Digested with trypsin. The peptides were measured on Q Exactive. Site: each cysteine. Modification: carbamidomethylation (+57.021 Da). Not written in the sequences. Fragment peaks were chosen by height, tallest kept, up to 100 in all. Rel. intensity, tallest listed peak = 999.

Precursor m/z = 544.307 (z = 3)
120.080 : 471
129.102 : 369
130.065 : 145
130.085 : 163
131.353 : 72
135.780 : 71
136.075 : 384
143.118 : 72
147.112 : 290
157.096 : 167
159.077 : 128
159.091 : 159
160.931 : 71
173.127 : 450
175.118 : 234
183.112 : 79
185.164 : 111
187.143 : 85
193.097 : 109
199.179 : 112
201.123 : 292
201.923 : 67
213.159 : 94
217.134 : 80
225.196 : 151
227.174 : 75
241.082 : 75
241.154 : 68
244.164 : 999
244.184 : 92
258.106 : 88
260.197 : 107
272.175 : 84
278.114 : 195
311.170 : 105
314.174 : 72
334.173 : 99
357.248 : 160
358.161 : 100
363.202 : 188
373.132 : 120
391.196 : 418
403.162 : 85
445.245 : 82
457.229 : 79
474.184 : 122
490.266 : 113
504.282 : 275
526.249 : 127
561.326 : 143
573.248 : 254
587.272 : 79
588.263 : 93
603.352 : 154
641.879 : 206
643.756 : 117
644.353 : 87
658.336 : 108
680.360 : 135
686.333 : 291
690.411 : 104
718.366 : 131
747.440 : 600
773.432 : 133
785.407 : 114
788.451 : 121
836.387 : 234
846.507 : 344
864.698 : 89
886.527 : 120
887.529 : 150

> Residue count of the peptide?
15 residues long.

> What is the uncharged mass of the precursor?
1629.899 Da. Working: subtract the proton mass 1.00728 from the m/z, then multiply by 3.

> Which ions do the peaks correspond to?
y1-H2O (129.102) | y1-NH3 (130.085) | Y immonium (136.075) | y1 (147.112) | a2 (173.127) | b2-H2O (183.112) | b2 (201.123) | y2 (244.164) | internal GGY (278.114) | b3-H2O (311.170) | internal GYL (334.173) | y3 (357.248) | internal EDL (358.161) | internal QED (373.132) | internal GGYL (391.196) | internal EDLV (457.229) | internal TQED (474.184) | b5 (573.248) | a6 (658.336) | b6 (686.333) | y6 (690.411) | y7 (747.440) | b7 (785.407) | y8 (846.507)

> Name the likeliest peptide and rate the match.
VTQEDLVVGGYLIPK
Probability: 0.99

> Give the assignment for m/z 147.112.
At m/z 147.112 the ion is y1, which denotes the last residue (K), charge 1+.

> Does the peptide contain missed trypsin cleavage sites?
None.

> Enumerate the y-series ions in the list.
y1, y2, y3, y6, y7 and y8.